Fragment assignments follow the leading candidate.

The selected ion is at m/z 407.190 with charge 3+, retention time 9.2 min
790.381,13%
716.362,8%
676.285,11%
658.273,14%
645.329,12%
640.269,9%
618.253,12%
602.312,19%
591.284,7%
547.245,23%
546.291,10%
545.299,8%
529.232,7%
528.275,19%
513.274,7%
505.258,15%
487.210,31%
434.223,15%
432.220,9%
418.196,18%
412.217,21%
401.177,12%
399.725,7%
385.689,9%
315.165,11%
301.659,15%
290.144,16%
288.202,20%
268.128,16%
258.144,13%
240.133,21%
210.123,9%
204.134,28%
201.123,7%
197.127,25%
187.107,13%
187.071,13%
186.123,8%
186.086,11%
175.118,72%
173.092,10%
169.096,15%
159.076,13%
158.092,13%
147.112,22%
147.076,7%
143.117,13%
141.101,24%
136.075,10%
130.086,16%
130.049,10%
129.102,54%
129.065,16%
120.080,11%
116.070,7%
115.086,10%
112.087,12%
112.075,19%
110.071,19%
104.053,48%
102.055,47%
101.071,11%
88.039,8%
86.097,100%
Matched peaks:
- 88.04: immonium D
- 102.06: immonium E
- 104.05: immonium M
- 129.10: y1-H2O
- 130.09: y1-NH3
- 147.11: y1
- 169.10: b2-NH3
- 186.12: b2
- 187.11: y2-NH3
- 204.13: y2
- 301.66: y6²⁺
- 315.17: b3
- 434.22: y4
- 487.21: b5
- 505.26: y5
- 602.31: y6
- 618.25: b6
Likeliest peptide: KGEGDMPATEGK (99%)
Intensity explained: 34%; Bond coverage: 8 of 11; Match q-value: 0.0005; Species: Nitrospira moscoviensis; Measured neutral mass: 1218.548 Da

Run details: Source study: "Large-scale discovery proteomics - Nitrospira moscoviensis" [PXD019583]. The sample was taken from Nitrospira moscoviensis. Proteins were subjected to digestion with trypsin. The instrument was Q Exactive.